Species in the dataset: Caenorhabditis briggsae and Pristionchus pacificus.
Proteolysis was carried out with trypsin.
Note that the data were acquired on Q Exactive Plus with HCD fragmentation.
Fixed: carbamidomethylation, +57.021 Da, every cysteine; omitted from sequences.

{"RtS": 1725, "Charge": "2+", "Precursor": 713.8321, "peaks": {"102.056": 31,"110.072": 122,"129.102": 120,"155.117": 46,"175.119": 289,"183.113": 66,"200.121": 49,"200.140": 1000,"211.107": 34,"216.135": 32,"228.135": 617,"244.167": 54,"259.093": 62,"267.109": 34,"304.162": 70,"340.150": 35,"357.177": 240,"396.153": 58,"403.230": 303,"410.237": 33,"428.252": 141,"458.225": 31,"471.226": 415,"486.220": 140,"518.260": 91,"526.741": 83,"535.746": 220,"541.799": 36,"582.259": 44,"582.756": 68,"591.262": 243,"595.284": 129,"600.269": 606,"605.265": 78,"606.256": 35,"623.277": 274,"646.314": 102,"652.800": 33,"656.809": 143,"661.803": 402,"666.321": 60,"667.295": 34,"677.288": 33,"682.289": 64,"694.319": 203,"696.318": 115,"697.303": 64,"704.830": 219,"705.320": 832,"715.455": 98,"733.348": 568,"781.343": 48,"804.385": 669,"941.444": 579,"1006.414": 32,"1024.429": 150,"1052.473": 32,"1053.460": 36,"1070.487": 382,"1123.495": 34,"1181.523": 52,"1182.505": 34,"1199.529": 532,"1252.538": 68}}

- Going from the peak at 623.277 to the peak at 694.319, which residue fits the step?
  Subtraction gives 71.042, which matches the residue mass of alanine (A) (71.037).

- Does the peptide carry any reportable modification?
  No, nothing to report.

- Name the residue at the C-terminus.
  R, that is, arginine.

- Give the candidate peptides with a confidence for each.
  1. NIEEHASQDVER [0.99]

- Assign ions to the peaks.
  200.140 -> a2, 705.320 -> prec-NH3++, 804.385 -> y7, 228.135 -> b2, 600.269 -> y10++, 941.444 -> y8, 733.348 -> y6, 1199.529 -> y10, 471.226 -> y8++, 1070.487 -> y9, 403.230 -> y3, 175.119 -> y1, 623.277 -> b5, 591.262 -> y10-H2O++, 357.177 -> b3, 535.746 -> y9++, 704.830 -> prec-H2O++, 694.319 -> b6, 1024.429 -> b9, 656.809 -> y11++, 486.220 -> b4, 595.284 -> a5, 110.072 -> Imm-H, 646.314 -> y5, 518.260 -> y4, 526.741 -> y9-H2O++, 605.265 -> b5-H2O, 304.162 -> y2, 1252.538 -> b11, 259.093 -> EE internal, 666.321 -> a6, 396.153 -> EEH internal, 1181.523 -> y10-H2O, 781.343 -> b7, 1053.460 -> y9-NH3, 340.150 -> b3-NH3, 606.256 -> b5-NH3, 1123.495 -> b10, 211.107 -> b2-NH3, 267.109 -> EH internal, 1182.505 -> y10-NH3, 677.288 -> b6-NH3, 1006.414 -> b9-H2O, 1052.473 -> y9-H2O, 458.225 -> a4, 102.056 -> Imm-E